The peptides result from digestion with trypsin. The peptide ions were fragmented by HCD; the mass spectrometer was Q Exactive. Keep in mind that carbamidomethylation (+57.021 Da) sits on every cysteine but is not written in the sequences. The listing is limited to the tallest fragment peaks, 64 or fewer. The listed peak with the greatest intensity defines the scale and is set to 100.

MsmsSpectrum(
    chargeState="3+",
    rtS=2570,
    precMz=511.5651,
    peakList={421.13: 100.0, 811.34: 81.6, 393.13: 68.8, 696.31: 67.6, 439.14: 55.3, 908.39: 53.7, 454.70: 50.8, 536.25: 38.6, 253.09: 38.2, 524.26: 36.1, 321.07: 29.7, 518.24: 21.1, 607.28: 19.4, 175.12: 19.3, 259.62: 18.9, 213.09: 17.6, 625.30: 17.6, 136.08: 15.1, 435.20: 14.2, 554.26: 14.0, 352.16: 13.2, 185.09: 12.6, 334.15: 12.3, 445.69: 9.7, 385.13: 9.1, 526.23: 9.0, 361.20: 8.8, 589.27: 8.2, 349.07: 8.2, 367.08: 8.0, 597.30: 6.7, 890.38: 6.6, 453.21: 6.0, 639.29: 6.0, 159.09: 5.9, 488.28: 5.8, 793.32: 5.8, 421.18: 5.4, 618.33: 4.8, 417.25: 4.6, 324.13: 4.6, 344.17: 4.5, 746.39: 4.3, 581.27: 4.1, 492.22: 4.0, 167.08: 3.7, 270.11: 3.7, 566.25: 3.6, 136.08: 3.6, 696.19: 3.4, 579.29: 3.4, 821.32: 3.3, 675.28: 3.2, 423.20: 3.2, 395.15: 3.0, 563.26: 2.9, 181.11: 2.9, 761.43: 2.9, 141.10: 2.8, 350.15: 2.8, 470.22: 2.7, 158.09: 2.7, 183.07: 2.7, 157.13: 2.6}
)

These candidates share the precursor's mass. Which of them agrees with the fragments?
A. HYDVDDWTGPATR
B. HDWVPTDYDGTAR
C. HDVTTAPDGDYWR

C fits best. Per candidate, the matched b and y ions number 1 for A, 2 for B and 13 for C.

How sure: 0.99
Fragment assignments: immonium Y at 136.08, y1-NH3 at 158.09, immonium W at 159.09, y1 at 175.12, int PD-CO at 185.09, int PD at 213.09, b2 at 253.09, int PDG at 270.11, b3-H2O at 334.15, y2-NH3 at 344.17, int YW at 350.15, b3 at 352.16, y2 at 361.20, int PDGD at 385.13, b4-H2O at 435.20, y7-H2O²⁺ at 445.69, b4 at 453.21, y7²⁺ at 454.70, y3 at 524.26, b5-H2O at 536.25, b5 at 554.26, a6 at 597.30, b6-H2O at 607.28, b6 at 625.30, y4 at 639.29, y5 at 696.31, y6-H2O at 793.32, y6 at 811.34, y7-H2O at 890.38, y7 at 908.39